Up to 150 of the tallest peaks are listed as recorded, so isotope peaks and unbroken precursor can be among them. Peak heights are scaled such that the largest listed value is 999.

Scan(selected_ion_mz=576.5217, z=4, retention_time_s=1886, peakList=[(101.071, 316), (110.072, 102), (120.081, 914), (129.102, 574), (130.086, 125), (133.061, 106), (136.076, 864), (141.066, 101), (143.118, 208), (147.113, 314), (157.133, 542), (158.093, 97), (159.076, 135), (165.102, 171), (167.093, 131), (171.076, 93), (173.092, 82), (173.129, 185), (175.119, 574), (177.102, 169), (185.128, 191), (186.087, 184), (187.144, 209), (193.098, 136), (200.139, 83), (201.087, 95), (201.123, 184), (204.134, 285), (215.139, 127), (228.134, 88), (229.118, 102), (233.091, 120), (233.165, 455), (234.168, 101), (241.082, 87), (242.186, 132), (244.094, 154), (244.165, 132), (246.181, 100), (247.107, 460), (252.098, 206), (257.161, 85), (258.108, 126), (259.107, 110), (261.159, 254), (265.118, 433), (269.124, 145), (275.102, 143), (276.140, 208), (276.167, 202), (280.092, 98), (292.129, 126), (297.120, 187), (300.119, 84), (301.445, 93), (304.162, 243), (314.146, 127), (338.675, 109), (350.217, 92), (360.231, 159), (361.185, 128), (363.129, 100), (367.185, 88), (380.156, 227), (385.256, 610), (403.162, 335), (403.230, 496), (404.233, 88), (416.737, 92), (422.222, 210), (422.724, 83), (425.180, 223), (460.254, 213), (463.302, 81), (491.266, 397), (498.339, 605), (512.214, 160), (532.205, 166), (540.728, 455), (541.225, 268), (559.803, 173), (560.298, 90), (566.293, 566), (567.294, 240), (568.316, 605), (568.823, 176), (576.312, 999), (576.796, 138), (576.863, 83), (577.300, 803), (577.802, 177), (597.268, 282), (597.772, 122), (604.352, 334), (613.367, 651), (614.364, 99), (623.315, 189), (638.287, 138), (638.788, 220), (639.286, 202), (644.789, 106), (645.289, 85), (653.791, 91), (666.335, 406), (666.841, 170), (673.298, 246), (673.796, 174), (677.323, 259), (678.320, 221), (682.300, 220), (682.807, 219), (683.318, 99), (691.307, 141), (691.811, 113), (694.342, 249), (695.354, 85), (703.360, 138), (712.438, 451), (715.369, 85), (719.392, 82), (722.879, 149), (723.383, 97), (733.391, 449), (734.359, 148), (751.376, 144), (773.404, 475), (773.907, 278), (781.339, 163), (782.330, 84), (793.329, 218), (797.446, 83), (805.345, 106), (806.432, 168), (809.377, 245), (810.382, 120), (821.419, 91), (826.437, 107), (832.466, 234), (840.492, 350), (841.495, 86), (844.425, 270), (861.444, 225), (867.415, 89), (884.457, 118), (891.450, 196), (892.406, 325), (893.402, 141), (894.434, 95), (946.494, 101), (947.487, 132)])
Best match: FQSSHH(cam)PSDITSLDQYVER
Confidence: 30%
Competing matches: FQSSH(cam)HPSDITSLDQYVER 30%; other 40%
The site of the modification is ambiguous.
Neutral mass: 2302.058 Da
Interpreted peaks, assuming the first: 101.071 -> immonium Q | 110.072 -> immonium H | 120.081 -> immonium F | 136.076 -> immonium Y | 158.093 -> y1-NH3 | 175.119 -> y1 | 259.107 -> b2-NH3 | 300.119 -> int(PSD) | 304.162 -> y2 | 338.675 -> y5-H2O++ | 403.230 -> y3 | 404.233 -> y3 isotope | 540.728 -> b9++ | 541.225 -> b9++ isotope | 566.293 -> y4 | 567.294 -> y4 isotope | 597.268 -> b10++ | 597.772 -> b10++ isotope | 638.788 -> b11-H2O++ | 639.286 -> b11-H2O++ isotope | 677.323 -> y5-NH3 | 682.300 -> b12-H2O++ | 682.807 -> b12-H2O++ isotope | 691.307 -> b12++ | 691.811 -> b12++ isotope | 781.339 -> b6 | 809.377 -> y6 | 810.382 -> y6 isotope

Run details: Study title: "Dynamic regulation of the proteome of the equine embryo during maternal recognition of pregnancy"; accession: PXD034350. Source species: Equus caballus. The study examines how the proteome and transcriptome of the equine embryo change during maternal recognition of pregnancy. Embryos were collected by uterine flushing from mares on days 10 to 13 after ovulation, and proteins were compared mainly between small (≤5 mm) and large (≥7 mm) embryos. Conditions of this sample: material: embryo (conceptus). Proteins were digested with trypsin. Mass spectrometer: Q Exactive HF. Fragmentation method: HCD.